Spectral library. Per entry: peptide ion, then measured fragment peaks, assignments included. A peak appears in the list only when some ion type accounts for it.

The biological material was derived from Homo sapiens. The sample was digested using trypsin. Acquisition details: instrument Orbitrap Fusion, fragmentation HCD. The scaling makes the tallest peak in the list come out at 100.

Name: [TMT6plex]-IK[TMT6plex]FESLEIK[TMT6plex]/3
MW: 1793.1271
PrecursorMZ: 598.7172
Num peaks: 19
120.0806 11 imm F
230.1702 66 tag ion
315.2587 11 a1
343.2542 12 b1
376.2755 65 y1
424.2938 13 b3++
488.8157 41 b4++
489.3601 33 y2
532.3315 30 b5++
588.8735 19 b6++
592.7139 23 parent-H2O+++
618.4037 34 y3
653.3956 57 b7++
709.9351 18 b8++
726.4470 34 y8++
731.4889 15 y4
818.5130 100 y5
947.5577 12 y6
1094.6304 9 y7
Match confidence: 99%

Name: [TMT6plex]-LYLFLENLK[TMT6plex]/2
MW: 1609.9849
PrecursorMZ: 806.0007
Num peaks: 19
120.0807 22 imm F
230.1701 92 tag ion
315.2591 26 a1
343.2538 62 b1
376.2756 100 y1
489.3604 22 y2
506.3174 50 b2
603.4034 28 y3
619.4021 40 b3
766.4698 34 b4
797.4941 18 parent-NH3++
797.9894 20 parent-NH3++ isotope
845.5318 33 y5
879.5558 22 b5
992.5984 44 y6
1008.5949 23 b6
1105.6827 22 y7
1122.6455 20 b7
1268.7451 36 y8
Match confidence: 99%

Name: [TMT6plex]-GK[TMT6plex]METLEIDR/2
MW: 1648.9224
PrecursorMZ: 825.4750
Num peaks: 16
175.1189 100 y1
230.1700 48 tag ion
386.2030 7 y3-NH3
403.2295 18 y3
624.3574 38 b7++
644.4481 7 b2
680.8987 8 b8++
738.4120 43 b9++
746.4061 20 y6
816.9554 86 parent-NH3++
904.5324 16 b4
1005.5745 7 b5
1006.4868 11 y8
1118.6621 9 b6
1247.7028 30 b7
1475.8145 91 b9
Match confidence: 90%

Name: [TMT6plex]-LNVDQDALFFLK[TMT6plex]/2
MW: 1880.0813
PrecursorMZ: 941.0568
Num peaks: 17
120.0808 20 imm F
230.1702 100 tag ion
315.2591 10 a1
343.2537 18 b1
376.2757 78 y1
457.2978 13 b2
489.3594 17 y2
636.4290 13 y3
671.3952 29 b4
783.4977 11 y4
799.4486 13 b5
914.4775 31 b6
967.6173 20 y6
985.5167 13 b7
1098.5935 23 b8
1245.6680 17 b9
1538.8481 11 y11
Match confidence: 90%